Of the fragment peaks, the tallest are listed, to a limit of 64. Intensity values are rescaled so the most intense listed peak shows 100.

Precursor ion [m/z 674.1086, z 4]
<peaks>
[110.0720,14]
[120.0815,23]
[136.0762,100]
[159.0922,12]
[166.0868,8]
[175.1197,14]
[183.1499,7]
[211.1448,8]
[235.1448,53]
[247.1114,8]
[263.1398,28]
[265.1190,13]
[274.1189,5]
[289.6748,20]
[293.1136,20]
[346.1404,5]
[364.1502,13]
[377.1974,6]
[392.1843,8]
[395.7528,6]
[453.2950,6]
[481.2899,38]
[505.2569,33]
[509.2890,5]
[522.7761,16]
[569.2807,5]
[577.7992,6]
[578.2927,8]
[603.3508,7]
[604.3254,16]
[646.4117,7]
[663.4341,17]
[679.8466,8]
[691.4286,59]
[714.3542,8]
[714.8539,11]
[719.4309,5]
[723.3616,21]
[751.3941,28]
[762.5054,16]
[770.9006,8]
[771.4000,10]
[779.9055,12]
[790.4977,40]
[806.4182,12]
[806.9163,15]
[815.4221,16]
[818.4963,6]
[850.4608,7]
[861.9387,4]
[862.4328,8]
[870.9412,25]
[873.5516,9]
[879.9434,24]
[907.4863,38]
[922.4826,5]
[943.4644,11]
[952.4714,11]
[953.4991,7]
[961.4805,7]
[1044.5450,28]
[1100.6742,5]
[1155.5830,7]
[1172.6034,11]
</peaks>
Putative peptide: none found

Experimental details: The sample material stems from Homo sapiens. Peptides were generated by digestion with trypsin. Run on Q Exactive, fragmented with HCD.